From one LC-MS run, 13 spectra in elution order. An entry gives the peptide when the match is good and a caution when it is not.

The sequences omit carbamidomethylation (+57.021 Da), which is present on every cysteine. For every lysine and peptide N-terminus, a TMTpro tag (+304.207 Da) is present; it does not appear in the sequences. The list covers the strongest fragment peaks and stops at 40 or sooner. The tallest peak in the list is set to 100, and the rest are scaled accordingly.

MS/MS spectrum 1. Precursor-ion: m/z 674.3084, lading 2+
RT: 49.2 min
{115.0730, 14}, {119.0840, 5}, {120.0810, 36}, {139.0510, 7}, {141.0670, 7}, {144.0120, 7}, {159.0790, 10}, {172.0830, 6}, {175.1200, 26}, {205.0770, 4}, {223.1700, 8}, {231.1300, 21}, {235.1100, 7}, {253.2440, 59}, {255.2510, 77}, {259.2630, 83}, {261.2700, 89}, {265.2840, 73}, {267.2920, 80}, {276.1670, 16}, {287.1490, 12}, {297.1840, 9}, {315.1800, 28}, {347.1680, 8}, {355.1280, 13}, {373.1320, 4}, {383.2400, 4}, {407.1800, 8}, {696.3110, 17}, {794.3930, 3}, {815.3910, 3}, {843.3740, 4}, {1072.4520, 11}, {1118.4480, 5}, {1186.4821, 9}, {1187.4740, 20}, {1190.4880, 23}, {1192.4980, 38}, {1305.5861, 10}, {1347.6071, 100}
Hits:
#1 CCAFNDTR (highly likely, 90%)
Chemical formula: C48[13C]7H87N15[15N]2O18S2
Monoisotopic mass: 1346.6032 Da
Cleavages seen: 4 of 7
Observed mass: 1346.602 Da
Fragment ions:
{115.0730, 14} "?", {119.0840, 5} "?", {120.0810, 36} "Imm-F", {139.0510, 7} "?", {141.0670, 7} "?", {144.0120, 7} "?", {159.0790, 10} "?", {172.0830, 6} "?", {175.1200, 26} "y1", {205.0770, 4} "?", {223.1700, 8} "?", {231.1300, 21} "?", {235.1100, 7} "?", {253.2440, 59} "?", {255.2510, 77} "?", {259.2630, 83} "?", {261.2700, 89} "?", {265.2840, 73} "?", {267.2920, 80} "?", {276.1670, 16} "y2", {287.1490, 12} "?", {297.1840, 9} "?", {315.1800, 28} "?", {347.1680, 8} "?", {355.1280, 13} "?", {373.1320, 4} "?", {383.2400, 4} "?", {407.1800, 8} "?", {696.3110, 17} "b3", {794.3930, 3} "?", {815.3910, 3} "a4", {843.3740, 4} "b4", {1072.4520, 11} "b6", {1118.4480, 5} "?", {1186.4821, 9} "?", {1187.4740, 20} "?", {1190.4880, 23} "?", {1192.4980, 38} "?", {1305.5861, 10} "?", {1347.6071, 100} "precursor"

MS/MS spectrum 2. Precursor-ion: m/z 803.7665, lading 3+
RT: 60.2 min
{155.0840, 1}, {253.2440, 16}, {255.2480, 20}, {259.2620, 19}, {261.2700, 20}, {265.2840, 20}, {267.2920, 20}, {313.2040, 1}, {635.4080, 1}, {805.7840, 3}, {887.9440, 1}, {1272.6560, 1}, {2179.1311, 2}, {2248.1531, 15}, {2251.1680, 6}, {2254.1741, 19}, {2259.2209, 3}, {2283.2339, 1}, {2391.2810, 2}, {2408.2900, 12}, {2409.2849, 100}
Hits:
#1 GEAAAERPGESAVASSPSK (about even, 60%)
Observed mass: 2408.278 Da
Fragment ions:
{155.0840, 1} "?", {253.2440, 16} "?", {255.2480, 20} "?", {259.2620, 19} "?", {261.2700, 20} "?", {265.2840, 20} "?", {267.2920, 20} "?", {313.2040, 1} "?", {635.4080, 1} "y3", {805.7840, 3} "?", {887.9440, 1} "b16(2+)", {1272.6560, 1} "b10", {2179.1311, 2} "?", {2248.1531, 15} "?", {2251.1680, 6} "?", {2254.1741, 19} "?", {2259.2209, 3} "?", {2283.2339, 1} "?", {2391.2810, 2} "?", {2408.2900, 12} "?", {2409.2849, 100} "precursor"

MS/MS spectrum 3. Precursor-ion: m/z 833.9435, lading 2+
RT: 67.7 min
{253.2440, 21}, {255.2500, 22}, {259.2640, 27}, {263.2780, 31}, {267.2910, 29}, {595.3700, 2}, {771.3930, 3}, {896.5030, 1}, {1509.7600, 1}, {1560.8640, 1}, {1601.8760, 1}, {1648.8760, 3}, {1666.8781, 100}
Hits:
#1 TSYDVSDSGK (about even, 60%)
Observed mass: 1665.872 Da
Fragment ions:
{253.2440, 21} "?", {255.2500, 22} "?", {259.2640, 27} "?", {263.2780, 31} "?", {267.2910, 29} "?", {595.3700, 2} "y3", {771.3930, 3} "b4", {896.5030, 1} "y6", {1509.7600, 1} "?", {1560.8640, 1} "?", {1601.8760, 1} "?", {1648.8760, 3} "?", {1666.8781, 100} "precursor"

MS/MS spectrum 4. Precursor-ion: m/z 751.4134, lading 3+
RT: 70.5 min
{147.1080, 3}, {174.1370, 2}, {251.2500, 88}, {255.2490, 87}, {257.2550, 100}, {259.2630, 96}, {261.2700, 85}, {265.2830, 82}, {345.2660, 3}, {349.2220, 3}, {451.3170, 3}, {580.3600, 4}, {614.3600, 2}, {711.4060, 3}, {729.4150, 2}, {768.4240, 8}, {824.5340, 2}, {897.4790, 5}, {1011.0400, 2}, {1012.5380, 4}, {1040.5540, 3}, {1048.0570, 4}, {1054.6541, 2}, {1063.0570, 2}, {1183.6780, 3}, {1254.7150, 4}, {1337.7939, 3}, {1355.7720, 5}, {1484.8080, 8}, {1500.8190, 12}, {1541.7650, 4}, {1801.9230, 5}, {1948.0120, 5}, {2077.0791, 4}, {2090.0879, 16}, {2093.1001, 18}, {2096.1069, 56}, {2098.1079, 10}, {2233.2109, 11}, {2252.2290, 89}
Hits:
#1 SKTEEATEGMEK (highly likely, 90%)
Chemical formula: C77[13C]21H165N17[15N]6O33S
Monoisotopic mass: 2251.2187 Da
Cleavages seen: 9 of 11
Protein match: Nucleolar RNA helicase 2 (LOC100774208, A0A8C2MB35)
Observed mass: 2251.218 Da
Fragment ions:
{147.1080, 3} "?", {174.1370, 2} "?", {251.2500, 88} "?", {255.2490, 87} "?", {257.2550, 100} "?", {259.2630, 96} "?", {261.2700, 85} "?", {265.2830, 82} "?", {345.2660, 3} "?", {349.2220, 3} "?", {451.3170, 3} "y1", {580.3600, 4} "y2", {614.3600, 2} "?", {711.4060, 3} "y3", {729.4150, 2} "?", {768.4240, 8} "y4", {824.5340, 2} "b2", {897.4790, 5} "y5", {1011.0400, 2} "?", {1012.5380, 4} "?", {1040.5540, 3} "?", {1048.0570, 4} "?", {1054.6541, 2} "b4", {1063.0570, 2} "?", {1183.6780, 3} "b5", {1254.7150, 4} "b6", {1337.7939, 3} "?", {1355.7720, 5} "b7", {1484.8080, 8} "b8", {1500.8190, 12} "?", {1541.7650, 4} "?", {1801.9230, 5} "b11", {1948.0120, 5} "?", {2077.0791, 4} "?", {2090.0879, 16} "?", {2093.1001, 18} "?", {2096.1069, 56} "?", {2098.1079, 10} "?", {2233.2109, 11} "?", {2252.2290, 89} "precursor"

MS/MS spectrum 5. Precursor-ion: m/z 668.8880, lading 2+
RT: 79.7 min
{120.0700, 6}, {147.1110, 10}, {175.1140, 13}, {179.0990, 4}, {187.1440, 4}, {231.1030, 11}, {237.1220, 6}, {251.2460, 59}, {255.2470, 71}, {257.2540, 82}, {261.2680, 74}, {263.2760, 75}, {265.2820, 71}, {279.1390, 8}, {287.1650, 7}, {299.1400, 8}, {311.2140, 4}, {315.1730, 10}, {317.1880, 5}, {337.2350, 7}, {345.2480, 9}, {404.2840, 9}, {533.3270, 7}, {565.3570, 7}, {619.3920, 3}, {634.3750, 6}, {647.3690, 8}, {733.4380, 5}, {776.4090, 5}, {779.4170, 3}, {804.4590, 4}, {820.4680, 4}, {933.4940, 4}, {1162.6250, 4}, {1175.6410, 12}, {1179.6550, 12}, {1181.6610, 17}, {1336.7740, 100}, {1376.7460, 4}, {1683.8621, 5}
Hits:
#1 VETVSQTLR (highly likely, 90%)
Chemical formula: C51[13C]7H102N14[15N]2O19
Monoisotopic mass: 1335.7683 Da
Cleavages seen: 5 of 8
Observed mass: 1335.761 Da
Fragment ions:
{120.0700, 6} "?", {147.1110, 10} "?", {175.1140, 13} "?", {179.0990, 4} "?", {187.1440, 4} "?", {231.1030, 11} "?", {237.1220, 6} "?", {251.2460, 59} "?", {255.2470, 71} "?", {257.2540, 82} "?", {261.2680, 74} "?", {263.2760, 75} "?", {265.2820, 71} "?", {279.1390, 8} "?", {287.1650, 7} "?", {299.1400, 8} "?", {311.2140, 4} "?", {315.1730, 10} "?", {317.1880, 5} "?", {337.2350, 7} "?", {345.2480, 9} "?", {404.2840, 9} "b1", {533.3270, 7} "b2", {565.3570, 7} "?", {619.3920, 3} "?", {634.3750, 6} "b3", {647.3690, 8} "?", {733.4380, 5} "b4", {776.4090, 5} "?", {779.4170, 3} "?", {804.4590, 4} "y7", {820.4680, 4} "b5", {933.4940, 4} "y8", {1162.6250, 4} "?", {1175.6410, 12} "?", {1179.6550, 12} "?", {1181.6610, 17} "?", {1336.7740, 100} "precursor", {1376.7460, 4} "?", {1683.8621, 5} "?"

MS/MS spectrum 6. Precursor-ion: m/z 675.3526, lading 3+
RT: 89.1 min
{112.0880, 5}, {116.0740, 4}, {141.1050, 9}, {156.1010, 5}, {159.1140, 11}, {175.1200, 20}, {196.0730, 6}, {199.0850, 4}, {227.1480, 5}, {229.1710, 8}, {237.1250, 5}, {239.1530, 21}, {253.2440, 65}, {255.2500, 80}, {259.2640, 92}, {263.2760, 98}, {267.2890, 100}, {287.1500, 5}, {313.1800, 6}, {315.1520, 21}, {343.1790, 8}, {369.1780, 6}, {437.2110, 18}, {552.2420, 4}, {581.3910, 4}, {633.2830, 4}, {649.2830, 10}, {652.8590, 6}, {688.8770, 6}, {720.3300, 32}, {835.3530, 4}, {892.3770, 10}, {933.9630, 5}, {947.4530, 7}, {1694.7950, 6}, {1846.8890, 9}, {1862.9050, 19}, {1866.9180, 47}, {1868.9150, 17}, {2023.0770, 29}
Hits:
#1 KYTMGDAPDFDR (highly likely, 90%)
Chemical formula: C77[13C]14H140N18[15N]4O27S
Monoisotopic mass: 2023.0330 Da
Cleavages seen: 7 of 11
Observed mass: 2023.036 Da
Fragment ions:
{112.0880, 5} "Imm-R-17", {116.0740, 4} "?", {141.1050, 9} "?", {156.1010, 5} "?", {159.1140, 11} "?", {175.1200, 20} "y1", {196.0730, 6} "?", {199.0850, 4} "?", {227.1480, 5} "?", {229.1710, 8} "?", {237.1250, 5} "?", {239.1530, 21} "?", {253.2440, 65} "?", {255.2500, 80} "?", {259.2640, 92} "?", {263.2760, 98} "?", {267.2890, 100} "?", {287.1500, 5} "?", {313.1800, 6} "?", {315.1520, 21} "?", {343.1790, 8} "?", {369.1780, 6} "?", {437.2110, 18} "y3", {552.2420, 4} "y4", {581.3910, 4} "?", {633.2830, 4} "?", {649.2830, 10} "y5", {652.8590, 6} "b6(2+)", {688.8770, 6} "?", {720.3300, 32} "y6", {835.3530, 4} "y7", {892.3770, 10} "y8", {933.9630, 5} "?", {947.4530, 7} "?", {1694.7950, 6} "?", {1846.8890, 9} "?", {1862.9050, 19} "?", {1866.9180, 47} "?", {1868.9150, 17} "?", {2023.0770, 29} "?"

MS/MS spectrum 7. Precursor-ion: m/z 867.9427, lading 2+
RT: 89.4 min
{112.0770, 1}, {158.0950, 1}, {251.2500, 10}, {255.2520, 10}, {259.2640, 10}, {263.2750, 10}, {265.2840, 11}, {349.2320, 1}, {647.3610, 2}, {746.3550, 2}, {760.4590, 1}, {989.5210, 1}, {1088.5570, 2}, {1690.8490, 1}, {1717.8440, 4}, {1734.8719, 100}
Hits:
#1 NIDINDVTPNCR (highly likely, 90%)
Chemical formula: C65[13C]7H120N20[15N]2O25S
Monoisotopic mass: 1733.8691 Da
Cleavages seen: 3 of 11
Observed mass: 1733.871 Da
Fragment ions:
{112.0770, 1} "?", {158.0950, 1} "y1-17", {251.2500, 10} "?", {255.2520, 10} "?", {259.2640, 10} "?", {263.2750, 10} "?", {265.2840, 11} "?", {349.2320, 1} "?", {647.3610, 2} "b3", {746.3550, 2} "y6", {760.4590, 1} "b4", {989.5210, 1} "b6", {1088.5570, 2} "?", {1690.8490, 1} "?", {1717.8440, 4} "?", {1734.8719, 100} "precursor"

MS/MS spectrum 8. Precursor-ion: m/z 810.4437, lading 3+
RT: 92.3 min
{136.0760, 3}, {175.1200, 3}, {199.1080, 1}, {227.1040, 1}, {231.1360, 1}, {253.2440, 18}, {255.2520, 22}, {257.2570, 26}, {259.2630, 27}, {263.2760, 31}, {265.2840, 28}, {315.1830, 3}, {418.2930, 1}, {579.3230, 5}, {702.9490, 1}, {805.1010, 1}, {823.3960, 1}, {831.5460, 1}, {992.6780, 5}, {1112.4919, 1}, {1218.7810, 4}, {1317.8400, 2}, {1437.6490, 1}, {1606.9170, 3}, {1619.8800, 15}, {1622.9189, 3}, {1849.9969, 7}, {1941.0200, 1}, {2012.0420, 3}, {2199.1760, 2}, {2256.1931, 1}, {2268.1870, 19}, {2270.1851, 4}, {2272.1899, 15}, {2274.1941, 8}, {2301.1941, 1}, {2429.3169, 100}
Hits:
#1 LAAKPEVSSDEDIQYR (highly likely, 90%)
Chemical formula: C94[13C]14H175N23[15N]4O35
Monoisotopic mass: 2428.3095 Da
Cleavages seen: 9 of 15
Protein match: Trifunctional enzyme subunit alpha, mitochondrial (Hadha, G3GXQ3)
Observed mass: 2428.309 Da
Fragment ions:
{136.0760, 3} "Imm-Y", {175.1200, 3} "y1", {199.1080, 1} "?", {227.1040, 1} "?", {231.1360, 1} "?", {253.2440, 18} "?", {255.2520, 22} "?", {257.2570, 26} "?", {259.2630, 27} "?", {263.2760, 31} "?", {265.2840, 28} "?", {315.1830, 3} "?", {418.2930, 1} "b1", {579.3230, 5} "y4", {702.9490, 1} "b8(2+)", {805.1010, 1} "?", {823.3960, 1} "y6", {831.5460, 1} "?", {992.6780, 5} "b4", {1112.4919, 1} "y9", {1218.7810, 4} "b6", {1317.8400, 2} "b7", {1437.6490, 1} "y12", {1606.9170, 3} "b10", {1619.8800, 15} "?", {1622.9189, 3} "?", {1849.9969, 7} "?", {1941.0200, 1} "y14", {2012.0420, 3} "y15", {2199.1760, 2} "?", {2256.1931, 1} "?", {2268.1870, 19} "?", {2270.1851, 4} "?", {2272.1899, 15} "?", {2274.1941, 8} "?", {2301.1941, 1} "?", {2429.3169, 100} "precursor"

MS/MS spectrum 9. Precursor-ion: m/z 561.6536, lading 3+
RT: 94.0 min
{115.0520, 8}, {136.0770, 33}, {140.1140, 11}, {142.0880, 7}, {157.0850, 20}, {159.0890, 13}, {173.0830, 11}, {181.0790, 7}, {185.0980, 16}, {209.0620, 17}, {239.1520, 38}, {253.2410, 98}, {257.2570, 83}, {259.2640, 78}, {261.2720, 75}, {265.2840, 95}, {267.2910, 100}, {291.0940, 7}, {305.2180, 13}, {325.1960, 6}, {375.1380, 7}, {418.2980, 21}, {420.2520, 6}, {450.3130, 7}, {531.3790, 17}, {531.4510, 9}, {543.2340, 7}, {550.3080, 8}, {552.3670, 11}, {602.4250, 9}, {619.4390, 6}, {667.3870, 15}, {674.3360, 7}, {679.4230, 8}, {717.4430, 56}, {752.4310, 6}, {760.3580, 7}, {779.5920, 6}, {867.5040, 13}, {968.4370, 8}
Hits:
#1 ILADPSDDTK (highly likely, 90%)
Chemical formula: C61[13C]14H125N13[15N]4O25
Monoisotopic mass: 1681.9384 Da
Cleavages seen: 6 of 9
Observed mass: 1681.939 Da
Fragment ions:
{115.0520, 8} "?", {136.0770, 33} "?", {140.1140, 11} "?", {142.0880, 7} "?", {157.0850, 20} "?", {159.0890, 13} "?", {173.0830, 11} "?", {181.0790, 7} "?", {185.0980, 16} "?", {209.0620, 17} "?", {239.1520, 38} "?", {253.2410, 98} "?", {257.2570, 83} "?", {259.2640, 78} "?", {261.2720, 75} "?", {265.2840, 95} "?", {267.2910, 100} "?", {291.0940, 7} "?", {305.2180, 13} "?", {325.1960, 6} "y3-18(2+)", {375.1380, 7} "?", {418.2980, 21} "b1", {420.2520, 6} "?", {450.3130, 7} "?", {531.3790, 17} "b2", {531.4510, 9} "?", {543.2340, 7} "?", {550.3080, 8} "?", {552.3670, 11} "y2", {602.4250, 9} "b3", {619.4390, 6} "?", {667.3870, 15} "y3", {674.3360, 7} "?", {679.4230, 8} "?", {717.4430, 56} "b4", {752.4310, 6} "?", {760.3580, 7} "?", {779.5920, 6} "?", {867.5040, 13} "?", {968.4370, 8} "?"

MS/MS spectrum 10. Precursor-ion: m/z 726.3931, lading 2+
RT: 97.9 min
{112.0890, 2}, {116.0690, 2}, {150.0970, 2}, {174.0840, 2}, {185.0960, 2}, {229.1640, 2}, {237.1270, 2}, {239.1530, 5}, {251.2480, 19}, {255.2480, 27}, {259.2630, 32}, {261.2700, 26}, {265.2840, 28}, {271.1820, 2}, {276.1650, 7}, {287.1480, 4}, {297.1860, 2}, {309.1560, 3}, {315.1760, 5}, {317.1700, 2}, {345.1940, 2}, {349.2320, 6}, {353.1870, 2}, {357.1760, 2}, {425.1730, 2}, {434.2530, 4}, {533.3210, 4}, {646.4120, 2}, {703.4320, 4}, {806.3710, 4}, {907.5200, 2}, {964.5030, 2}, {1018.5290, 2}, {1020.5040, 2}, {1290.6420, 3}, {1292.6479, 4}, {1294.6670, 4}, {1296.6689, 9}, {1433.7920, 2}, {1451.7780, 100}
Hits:
#1 EVLGFGGPDTR (highly likely, 90%)
Chemical formula: C58[13C]7H103N15[15N]2O20
Monoisotopic mass: 1450.7741 Da
Cleavages seen: 6 of 10
Observed mass: 1450.772 Da
Fragment ions:
{112.0890, 2} "?", {116.0690, 2} "?", {150.0970, 2} "?", {174.0840, 2} "?", {185.0960, 2} "?", {229.1640, 2} "?", {237.1270, 2} "?", {239.1530, 5} "?", {251.2480, 19} "?", {255.2480, 27} "?", {259.2630, 32} "?", {261.2700, 26} "?", {265.2840, 28} "?", {271.1820, 2} "?", {276.1650, 7} "y2", {287.1480, 4} "?", {297.1860, 2} "?", {309.1560, 3} "?", {315.1760, 5} "?", {317.1700, 2} "?", {345.1940, 2} "?", {349.2320, 6} "?", {353.1870, 2} "?", {357.1760, 2} "?", {425.1730, 2} "?", {434.2530, 4} "b1", {533.3210, 4} "b2", {646.4120, 2} "b3", {703.4320, 4} "b4", {806.3710, 4} "y8", {907.5200, 2} "b6", {964.5030, 2} "?", {1018.5290, 2} "y10", {1020.5040, 2} "?", {1290.6420, 3} "?", {1292.6479, 4} "?", {1294.6670, 4} "?", {1296.6689, 9} "?", {1433.7920, 2} "?", {1451.7780, 100} "precursor"

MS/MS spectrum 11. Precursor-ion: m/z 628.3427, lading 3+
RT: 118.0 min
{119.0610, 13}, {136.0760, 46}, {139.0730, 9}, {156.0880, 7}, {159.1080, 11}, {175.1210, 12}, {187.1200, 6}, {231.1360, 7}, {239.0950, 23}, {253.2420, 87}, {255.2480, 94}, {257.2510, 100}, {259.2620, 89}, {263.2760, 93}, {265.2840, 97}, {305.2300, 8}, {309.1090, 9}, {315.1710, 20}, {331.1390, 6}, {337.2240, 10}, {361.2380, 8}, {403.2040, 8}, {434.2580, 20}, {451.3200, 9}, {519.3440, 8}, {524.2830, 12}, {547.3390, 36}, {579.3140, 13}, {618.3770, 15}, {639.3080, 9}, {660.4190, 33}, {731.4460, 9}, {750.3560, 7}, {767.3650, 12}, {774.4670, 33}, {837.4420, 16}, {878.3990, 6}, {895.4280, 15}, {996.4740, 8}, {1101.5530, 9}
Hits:
#1 ELLNLTQQDYVSR (almost certain, 99%)
Chemical formula: C76[13C]7H136N20[15N]2O27
Monoisotopic mass: 1882.0121 Da
Cleavages seen: 10 of 12
Observed mass: 1882.006 Da
Fragment ions:
{119.0610, 13} "?", {136.0760, 46} "Imm-Y", {139.0730, 9} "?", {156.0880, 7} "?", {159.1080, 11} "?", {175.1210, 12} "y1", {187.1200, 6} "?", {231.1360, 7} "?", {239.0950, 23} "?", {253.2420, 87} "?", {255.2480, 94} "?", {257.2510, 100} "?", {259.2620, 89} "?", {263.2760, 93} "?", {265.2840, 97} "?", {305.2300, 8} "?", {309.1090, 9} "?", {315.1710, 20} "?", {331.1390, 6} "?", {337.2240, 10} "?", {361.2380, 8} "?", {403.2040, 8} "?", {434.2580, 20} "b1", {451.3200, 9} "?", {519.3440, 8} "a2", {524.2830, 12} "y4", {547.3390, 36} "b2", {579.3140, 13} "?", {618.3770, 15} "?", {639.3080, 9} "y5", {660.4190, 33} "b3", {731.4460, 9} "?", {750.3560, 7} "?", {767.3650, 12} "y6", {774.4670, 33} "b4", {837.4420, 16} "?", {878.3990, 6} "y7-17", {895.4280, 15} "y7", {996.4740, 8} "y8", {1101.5530, 9} "?"

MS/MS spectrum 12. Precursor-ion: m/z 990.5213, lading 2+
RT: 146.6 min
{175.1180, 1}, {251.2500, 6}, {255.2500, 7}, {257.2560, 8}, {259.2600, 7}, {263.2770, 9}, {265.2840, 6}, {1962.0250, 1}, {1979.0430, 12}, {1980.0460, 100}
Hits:
#1 GAGTDEACLIEILASR (about even, 60%)
Observed mass: 1979.028 Da
Fragment ions:
{175.1180, 1} "y1", {251.2500, 6} "?", {255.2500, 7} "?", {257.2560, 8} "?", {259.2600, 7} "?", {263.2770, 9} "?", {265.2840, 6} "?", {1962.0250, 1} "?", {1979.0430, 12} "?", {1980.0460, 100} "precursor"

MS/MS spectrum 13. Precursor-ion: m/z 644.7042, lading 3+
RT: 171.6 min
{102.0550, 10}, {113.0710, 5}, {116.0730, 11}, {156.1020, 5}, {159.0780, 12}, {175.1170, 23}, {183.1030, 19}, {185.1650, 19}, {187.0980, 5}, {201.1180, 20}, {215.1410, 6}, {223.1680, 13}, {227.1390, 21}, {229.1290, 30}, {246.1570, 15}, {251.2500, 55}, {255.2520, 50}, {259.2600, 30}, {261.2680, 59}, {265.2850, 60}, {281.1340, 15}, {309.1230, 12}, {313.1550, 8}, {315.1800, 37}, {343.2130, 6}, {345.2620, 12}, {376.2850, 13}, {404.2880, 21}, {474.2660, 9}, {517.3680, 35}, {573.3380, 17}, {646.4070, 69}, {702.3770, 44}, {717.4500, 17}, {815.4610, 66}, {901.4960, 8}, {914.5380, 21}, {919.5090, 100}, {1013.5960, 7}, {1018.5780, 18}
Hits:
#1 VIEASDVVLEVLDAR (almost certain, 99%)
Chemical formula: C79[13C]7H147N19[15N]2O28
Monoisotopic mass: 1931.0900 Da
Cleavages seen: 12 of 14
Protein match: Guanine nucleotide-binding protein-like 3 (Gnl3, A0A9J7F2E1)
Observed mass: 1931.091 Da
Fragment ions:
{102.0550, 10} "Imm-E", {113.0710, 5} "?", {116.0730, 11} "?", {156.1020, 5} "?", {159.0780, 12} "int AS", {175.1170, 23} "y1", {183.1030, 19} "?", {185.1650, 19} "?", {187.0980, 5} "?", {201.1180, 20} "?", {215.1410, 6} "?", {223.1680, 13} "?", {227.1390, 21} "?", {229.1290, 30} "y2-17", {246.1570, 15} "y2", {251.2500, 55} "?", {255.2520, 50} "?", {259.2600, 30} "?", {261.2680, 59} "?", {265.2850, 60} "?", {281.1340, 15} "?", {309.1230, 12} "?", {313.1550, 8} "?", {315.1800, 37} "?", {343.2130, 6} "?", {345.2620, 12} "?", {376.2850, 13} "a1", {404.2880, 21} "b1", {474.2660, 9} "y4", {517.3680, 35} "b2", {573.3380, 17} "y5", {646.4070, 69} "b3", {702.3770, 44} "y6", {717.4500, 17} "b4", {815.4610, 66} "y7", {901.4960, 8} "b6-18", {914.5380, 21} "y8", {919.5090, 100} "b6", {1013.5960, 7} "y9", {1018.5780, 18} "b7"

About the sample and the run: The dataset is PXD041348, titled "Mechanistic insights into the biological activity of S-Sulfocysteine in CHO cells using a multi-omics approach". Origin (species): Cricetulus griseus. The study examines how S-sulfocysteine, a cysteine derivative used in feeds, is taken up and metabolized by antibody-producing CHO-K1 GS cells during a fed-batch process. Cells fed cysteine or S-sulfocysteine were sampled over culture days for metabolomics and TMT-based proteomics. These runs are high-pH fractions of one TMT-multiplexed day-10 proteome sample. Experimental condition: run type: fraction series; strain: CHO-K1 GS; material: cells; extract: tryptic peptides, high pH reversed-phase fraction; fraction: fraction 2. The digesting enzyme was trypsin. Spectra from timsTOF Pro.